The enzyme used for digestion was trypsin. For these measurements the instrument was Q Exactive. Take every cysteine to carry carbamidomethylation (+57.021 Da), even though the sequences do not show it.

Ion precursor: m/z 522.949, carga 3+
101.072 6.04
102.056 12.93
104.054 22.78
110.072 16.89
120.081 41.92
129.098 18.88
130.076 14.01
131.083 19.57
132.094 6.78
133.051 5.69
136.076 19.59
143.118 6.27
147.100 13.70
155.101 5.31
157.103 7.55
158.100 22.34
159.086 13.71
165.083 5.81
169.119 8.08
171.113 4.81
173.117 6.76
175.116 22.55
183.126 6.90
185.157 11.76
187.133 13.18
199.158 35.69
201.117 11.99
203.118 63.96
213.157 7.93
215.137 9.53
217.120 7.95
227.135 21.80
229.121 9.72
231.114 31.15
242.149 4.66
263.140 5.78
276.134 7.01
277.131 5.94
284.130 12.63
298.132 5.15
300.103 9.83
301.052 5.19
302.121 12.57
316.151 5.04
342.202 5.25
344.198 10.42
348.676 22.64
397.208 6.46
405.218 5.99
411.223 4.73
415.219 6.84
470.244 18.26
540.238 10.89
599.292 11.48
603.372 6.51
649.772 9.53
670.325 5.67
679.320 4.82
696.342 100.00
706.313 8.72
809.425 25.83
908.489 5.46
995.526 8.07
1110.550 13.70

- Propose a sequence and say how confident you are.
    MVLLDSVLPESAHR: secure

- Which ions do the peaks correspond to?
  102.056,imm. E
104.054,imm. M
110.072,imm. H
175.116,y_1
203.118,a_2
213.157,internal VL
231.114,b_2
316.151,internal LDS
342.202,internal LLD
344.198,b_3
348.676,y_6++
405.218,y_7++
415.219,internal LDSV
470.244,y_4
599.292,y_5
679.320,y_6-NH3
696.342,y_6
809.425,y_7
908.489,y_8
995.526,y_9
1110.550,y_10

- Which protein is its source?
  BPI fold-containing family B member 1 (BPIFB1, Q8TDL5), residues 303 to 316.

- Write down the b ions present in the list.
  b2 and b3.

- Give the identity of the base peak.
  m/z 696.342: y_6, the last 6 residues (PESAHR), charge 1+.